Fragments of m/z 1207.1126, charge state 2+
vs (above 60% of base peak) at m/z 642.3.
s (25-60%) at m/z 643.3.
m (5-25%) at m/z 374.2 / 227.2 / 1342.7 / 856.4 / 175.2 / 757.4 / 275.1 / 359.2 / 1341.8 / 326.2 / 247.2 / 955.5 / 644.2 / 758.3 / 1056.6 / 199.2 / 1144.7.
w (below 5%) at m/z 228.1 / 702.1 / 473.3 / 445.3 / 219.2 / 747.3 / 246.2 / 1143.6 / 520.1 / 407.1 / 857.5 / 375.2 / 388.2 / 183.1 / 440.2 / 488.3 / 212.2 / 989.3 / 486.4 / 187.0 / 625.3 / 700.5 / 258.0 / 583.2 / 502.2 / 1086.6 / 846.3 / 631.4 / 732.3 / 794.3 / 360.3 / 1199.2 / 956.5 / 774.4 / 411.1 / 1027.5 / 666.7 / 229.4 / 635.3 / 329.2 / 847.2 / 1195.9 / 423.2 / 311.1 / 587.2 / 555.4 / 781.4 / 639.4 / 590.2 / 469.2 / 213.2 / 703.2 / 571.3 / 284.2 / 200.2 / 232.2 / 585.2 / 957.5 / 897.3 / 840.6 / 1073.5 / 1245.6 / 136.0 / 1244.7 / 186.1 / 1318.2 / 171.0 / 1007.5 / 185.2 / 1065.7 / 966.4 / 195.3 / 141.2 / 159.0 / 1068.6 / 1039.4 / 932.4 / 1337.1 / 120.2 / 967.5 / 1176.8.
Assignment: LIFVC(cam)NPNNPTSTVVDPGELAR [99%]
Mods: carbamidomethylation on C5; Molecular formula: C105H169N29O34S; Theoretical neutral mass: 2412.2107 Da; Precursor mass error: -0.0 ppm; Share of listed intensity explained: 53%; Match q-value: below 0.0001; Taxon: Mycolicibacterium smegmatis; Measured neutral mass: 2412.211 Da
Labelled peaks: 175.2 is y1 | 246.2 is y2 | 359.2 is y3 | 488.3 is y4 | 642.3 is y6 | 757.4 is y7 | 856.4 is y8 | 955.5 is y9 | 1056.6 is y10 | 1143.6 is y11 | 1341.8 is y13 | 227.2 is b2 | 374.2 is b3 | 473.3 is b4 | 747.3 is b6 | 625.3 is y6-NH3 | 199.2 is a2 | 445.3 is a4 | 375.2 is b3 M+1 | 643.3 is y6 M+1 | 857.5 is y8 M+1 | 956.5 is y9 M+1

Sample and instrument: The sample was obtained from Mycolicibacterium smegmatis. Recorded for this sample: material: whole cells; medium: Middlebrook 7H9; time: mid-exponential phase (OD600 0.8); genotype: nagA deletion mutant. Peptides were generated by digestion with trypsin. Analysis was carried out on Orbitrap Fusion. The fragment scans are low resolution (about ±0.5 m/z).